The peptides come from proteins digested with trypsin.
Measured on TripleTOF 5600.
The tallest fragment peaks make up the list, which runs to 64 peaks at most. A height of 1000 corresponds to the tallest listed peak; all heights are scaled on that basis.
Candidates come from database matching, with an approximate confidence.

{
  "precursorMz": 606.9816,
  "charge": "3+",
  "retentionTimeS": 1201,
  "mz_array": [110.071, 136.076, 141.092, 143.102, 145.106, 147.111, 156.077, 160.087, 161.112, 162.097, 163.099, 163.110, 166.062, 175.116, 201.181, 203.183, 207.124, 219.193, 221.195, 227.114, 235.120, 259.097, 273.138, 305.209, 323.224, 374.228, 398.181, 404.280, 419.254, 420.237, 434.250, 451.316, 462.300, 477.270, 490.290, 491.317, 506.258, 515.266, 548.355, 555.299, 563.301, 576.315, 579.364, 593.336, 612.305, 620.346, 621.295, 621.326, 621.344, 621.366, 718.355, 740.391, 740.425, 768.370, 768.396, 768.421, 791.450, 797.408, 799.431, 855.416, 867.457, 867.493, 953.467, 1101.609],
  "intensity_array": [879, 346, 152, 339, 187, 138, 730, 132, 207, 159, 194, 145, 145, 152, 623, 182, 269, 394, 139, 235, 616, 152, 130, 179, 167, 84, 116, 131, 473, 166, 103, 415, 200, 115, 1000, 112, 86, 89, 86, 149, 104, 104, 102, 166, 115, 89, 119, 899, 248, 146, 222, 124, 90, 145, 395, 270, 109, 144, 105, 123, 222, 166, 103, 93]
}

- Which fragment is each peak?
  490.290 b2, 621.326 b3, 110.071 immonium H, 156.077 y1, 235.120 PH internal, 419.254 b1, 768.396 b4, 136.076 immonium Y, 207.124 PH-CO internal, 227.114 y2, 718.355 y6, 867.457 b5, 462.300 a2, 593.336 a3, 555.299 y5, 855.416 y7, 398.181 PHY internal

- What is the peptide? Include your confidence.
  [iTRAQ8plex]-NAMFVPHYTLNAH, probability 0.99

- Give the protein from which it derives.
  Iso-Ara h3 (Q0GM57), residues 383 to 395; the same sequence is also encoded elsewhere (other genes: 2).

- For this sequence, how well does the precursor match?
  The theoretical value, m/z 606.9803, yields a relative error of +2.2 ppm.

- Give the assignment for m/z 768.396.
  m/z 768.396, ion b4, the first 4 residues (NAMF), charge 1+.